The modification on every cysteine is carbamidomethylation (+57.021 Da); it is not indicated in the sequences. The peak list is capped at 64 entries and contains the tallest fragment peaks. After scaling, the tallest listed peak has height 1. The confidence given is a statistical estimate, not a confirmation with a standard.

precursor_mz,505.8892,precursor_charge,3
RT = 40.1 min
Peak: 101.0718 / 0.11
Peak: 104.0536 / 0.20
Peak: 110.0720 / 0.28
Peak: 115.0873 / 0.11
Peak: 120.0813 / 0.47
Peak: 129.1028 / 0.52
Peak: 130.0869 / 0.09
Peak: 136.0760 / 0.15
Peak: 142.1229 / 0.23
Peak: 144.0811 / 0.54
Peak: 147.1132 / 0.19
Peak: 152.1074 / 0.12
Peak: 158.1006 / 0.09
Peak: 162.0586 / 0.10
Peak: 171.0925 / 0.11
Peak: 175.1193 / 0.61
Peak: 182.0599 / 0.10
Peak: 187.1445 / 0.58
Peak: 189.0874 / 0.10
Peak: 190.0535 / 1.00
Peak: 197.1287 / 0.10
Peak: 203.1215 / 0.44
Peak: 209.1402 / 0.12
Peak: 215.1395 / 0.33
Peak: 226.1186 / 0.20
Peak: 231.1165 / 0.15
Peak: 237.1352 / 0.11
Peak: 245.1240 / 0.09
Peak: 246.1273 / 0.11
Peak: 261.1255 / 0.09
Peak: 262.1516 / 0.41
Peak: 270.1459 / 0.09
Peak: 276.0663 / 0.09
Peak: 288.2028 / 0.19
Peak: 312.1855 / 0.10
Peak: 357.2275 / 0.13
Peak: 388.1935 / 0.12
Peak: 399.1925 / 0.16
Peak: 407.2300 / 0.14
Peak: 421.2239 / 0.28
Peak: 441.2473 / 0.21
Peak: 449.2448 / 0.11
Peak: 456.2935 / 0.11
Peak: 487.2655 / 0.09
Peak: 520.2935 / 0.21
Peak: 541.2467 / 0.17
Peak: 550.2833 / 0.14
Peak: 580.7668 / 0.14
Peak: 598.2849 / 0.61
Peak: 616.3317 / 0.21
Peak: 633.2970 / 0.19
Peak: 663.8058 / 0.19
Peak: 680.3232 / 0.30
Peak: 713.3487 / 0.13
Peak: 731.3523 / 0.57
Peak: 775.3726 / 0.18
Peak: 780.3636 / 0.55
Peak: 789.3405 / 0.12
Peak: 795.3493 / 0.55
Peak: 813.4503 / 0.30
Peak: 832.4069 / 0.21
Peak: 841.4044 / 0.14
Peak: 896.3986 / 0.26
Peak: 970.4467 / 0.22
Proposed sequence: [+42.0106]-M[+15.9949]MPQEQYTHHR
Reliability: almost certain, 99%
Also possible: none in contention
PTMs: acetylation on the N-terminus and oxidation on M1 | Error: +4.2 ppm | Backbone bonds with an ion: 7 of 10 | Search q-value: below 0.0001 | Order taken from the database: P3-Q4, T8-H10
Fragment annotation: 175.1193 -> y1, 550.2833 -> y4, 713.3487 -> y5, 841.4044 -> y6, 970.4467 -> y7, 598.2849 -> y9 2+, 399.1925 -> y9 3+, 663.8058 -> y10 2+, 190.0535 -> b1, 541.2467 -> y8-NH3 2+, 162.0586 -> a1, 101.0718 -> imm(Q), 104.0536 -> imm(M), 110.0720 -> imm(H), 136.0760 -> imm(Y)
Likely interfering peptide: LTDCVVM[+15.9949]R, charge 2, m/z 505.25; its peaks: 215.1395 -> b2, 421.2239 -> y3, 520.2935 -> y4, 680.3232 -> y5, 795.3493 -> y6, 896.3986 -> y7

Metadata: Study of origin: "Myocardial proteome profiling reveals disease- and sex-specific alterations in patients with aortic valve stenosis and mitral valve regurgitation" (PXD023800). Sample organism: Homo sapiens. Experimental condition: run type: pooled QC; method: Q Exactive HF-X, label-free data-dependent acquisition, unfractionated. Digestion of the proteins employed trypsin. Note that fragmentation was by HCD.